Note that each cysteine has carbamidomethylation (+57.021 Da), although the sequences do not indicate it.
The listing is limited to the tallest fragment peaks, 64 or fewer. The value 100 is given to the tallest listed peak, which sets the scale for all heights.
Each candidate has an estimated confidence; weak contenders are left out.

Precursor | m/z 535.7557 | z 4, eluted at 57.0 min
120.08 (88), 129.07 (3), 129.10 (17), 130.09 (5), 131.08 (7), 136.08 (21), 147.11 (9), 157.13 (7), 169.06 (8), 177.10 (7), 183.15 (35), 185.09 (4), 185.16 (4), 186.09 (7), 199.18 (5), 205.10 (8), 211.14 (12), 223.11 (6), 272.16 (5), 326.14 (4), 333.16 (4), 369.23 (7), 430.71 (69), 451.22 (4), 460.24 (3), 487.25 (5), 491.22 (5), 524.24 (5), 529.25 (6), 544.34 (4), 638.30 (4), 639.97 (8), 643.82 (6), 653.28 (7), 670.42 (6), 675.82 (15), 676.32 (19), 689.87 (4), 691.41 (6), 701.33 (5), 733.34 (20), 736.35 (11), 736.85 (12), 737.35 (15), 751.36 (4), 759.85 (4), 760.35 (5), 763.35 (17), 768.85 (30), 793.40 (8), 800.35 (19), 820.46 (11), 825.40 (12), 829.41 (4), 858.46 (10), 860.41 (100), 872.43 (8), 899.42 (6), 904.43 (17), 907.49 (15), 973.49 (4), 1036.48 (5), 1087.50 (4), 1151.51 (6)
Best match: FGQSALADAKDHVFEM(+15.99)TEK - very high, 99%
Modified residues: oxidation on M16
Monoisotopic mass: 2138.9943 Da
Bond coverage: 13 of 18
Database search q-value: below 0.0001
Organism: Pisum sativum
Neutral mass: 2138.994 Da
Stretches of unproven order: F1-G2, S4-A5, A9-K10, M16-E18
Matched peaks: 120.08 imm. F, 129.10 y1-H2O, 130.09 y1-NH3, 147.11 y1, 177.10 a2, 205.10 b2, 272.16 SAL internal, 333.16 b3, 460.24 y4-CH4SO, 491.22 b5, 524.24 y4, 643.82 y11-CH4SO(2+), 653.28 y5, 675.82 y11(2+), 676.32 y11(2+) isotope, 701.33 y12-CH4SO(2+), 733.34 y12(2+), 736.35 y6-CH4SO, 736.85 y13-CH4SO(2+), 737.35 y13-CH4SO(2+) isotope, 759.85 y13-H2O(2+), 760.35 y13-H2O(2+) isotope, 768.85 y13(2+), 793.40 y14-CH4SO(2+), 800.35 y6, 825.40 y14(2+), 872.43 y16-CH4SO(2+), 899.42 y7, 904.43 y16(2+), 1036.48 y8, 1087.50 b11-NH3, 1151.51 y9

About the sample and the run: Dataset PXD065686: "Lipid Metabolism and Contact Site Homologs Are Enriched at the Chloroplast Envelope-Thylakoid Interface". Sample organism: Lathyrus oleraceus. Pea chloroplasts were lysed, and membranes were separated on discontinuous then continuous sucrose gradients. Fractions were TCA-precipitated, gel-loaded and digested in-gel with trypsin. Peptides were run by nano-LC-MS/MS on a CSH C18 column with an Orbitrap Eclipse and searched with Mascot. Digestion of the proteins employed trypsin. Acquisition instrument: Orbitrap Eclipse.